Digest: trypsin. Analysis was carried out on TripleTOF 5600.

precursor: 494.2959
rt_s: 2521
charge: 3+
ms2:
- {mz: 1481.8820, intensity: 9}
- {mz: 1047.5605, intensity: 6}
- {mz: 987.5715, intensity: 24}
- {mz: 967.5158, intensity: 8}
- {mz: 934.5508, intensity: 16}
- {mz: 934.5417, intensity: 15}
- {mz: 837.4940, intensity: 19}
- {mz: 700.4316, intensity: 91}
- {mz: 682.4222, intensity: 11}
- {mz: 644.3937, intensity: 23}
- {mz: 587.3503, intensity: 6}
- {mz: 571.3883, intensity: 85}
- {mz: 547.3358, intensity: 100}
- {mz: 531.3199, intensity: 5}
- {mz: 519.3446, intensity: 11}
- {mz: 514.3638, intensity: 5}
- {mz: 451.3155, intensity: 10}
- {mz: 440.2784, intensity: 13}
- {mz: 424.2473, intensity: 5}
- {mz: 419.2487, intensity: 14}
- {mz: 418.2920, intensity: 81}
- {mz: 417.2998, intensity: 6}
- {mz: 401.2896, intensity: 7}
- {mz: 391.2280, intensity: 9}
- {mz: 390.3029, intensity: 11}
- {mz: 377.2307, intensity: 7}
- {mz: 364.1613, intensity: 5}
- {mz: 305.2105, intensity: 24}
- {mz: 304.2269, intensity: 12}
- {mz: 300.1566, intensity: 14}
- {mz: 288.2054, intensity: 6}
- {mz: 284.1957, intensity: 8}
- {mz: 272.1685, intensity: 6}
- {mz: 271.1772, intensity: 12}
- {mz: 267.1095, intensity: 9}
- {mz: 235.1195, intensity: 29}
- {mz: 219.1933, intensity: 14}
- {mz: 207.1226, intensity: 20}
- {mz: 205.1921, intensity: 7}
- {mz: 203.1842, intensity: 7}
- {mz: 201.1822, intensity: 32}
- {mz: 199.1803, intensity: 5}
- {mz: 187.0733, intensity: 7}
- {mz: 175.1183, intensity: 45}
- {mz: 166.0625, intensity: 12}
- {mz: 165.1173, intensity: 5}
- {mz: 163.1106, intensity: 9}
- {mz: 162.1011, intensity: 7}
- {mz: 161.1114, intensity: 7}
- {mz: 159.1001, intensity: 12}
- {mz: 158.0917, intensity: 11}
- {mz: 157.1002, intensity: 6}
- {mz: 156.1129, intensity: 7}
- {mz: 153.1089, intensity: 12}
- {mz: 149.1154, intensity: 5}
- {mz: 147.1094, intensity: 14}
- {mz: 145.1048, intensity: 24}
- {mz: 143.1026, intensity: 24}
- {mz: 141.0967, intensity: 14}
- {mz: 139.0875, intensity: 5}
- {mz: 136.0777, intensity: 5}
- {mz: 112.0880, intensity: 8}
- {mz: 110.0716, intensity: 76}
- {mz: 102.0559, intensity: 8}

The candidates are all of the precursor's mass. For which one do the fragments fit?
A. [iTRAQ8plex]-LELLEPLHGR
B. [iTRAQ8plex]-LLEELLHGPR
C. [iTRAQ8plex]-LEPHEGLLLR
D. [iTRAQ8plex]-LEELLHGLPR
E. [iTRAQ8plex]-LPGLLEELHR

C. The counts of b and y ions that match are 4 for A, 3 for B, 14 for C, 5 for D and 2 for E.

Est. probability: 0.99
Marked peaks: 102.06 imm E; 110.07 imm H; 112.09 imm R-NH3; 158.09 y1-NH3; 175.12 y1; 207.12 internal PH-CO; 235.12 internal PH; 267.11 internal HE; 271.18 y2-NH3; 284.20 internal GLL; 288.21 y2; 300.16 internal EGL; 305.21 whole tag; 364.16 internal EPH; 390.30 a1; 391.23 b4++; 401.29 y3; 418.29 b1; 419.25 y7++; 514.36 y4; 519.34 a2; 547.34 b2; 571.39 y5; 644.39 b3; 682.42 y6-H2O; 700.43 y6; 837.49 y7; 934.55 y8; 967.52 b6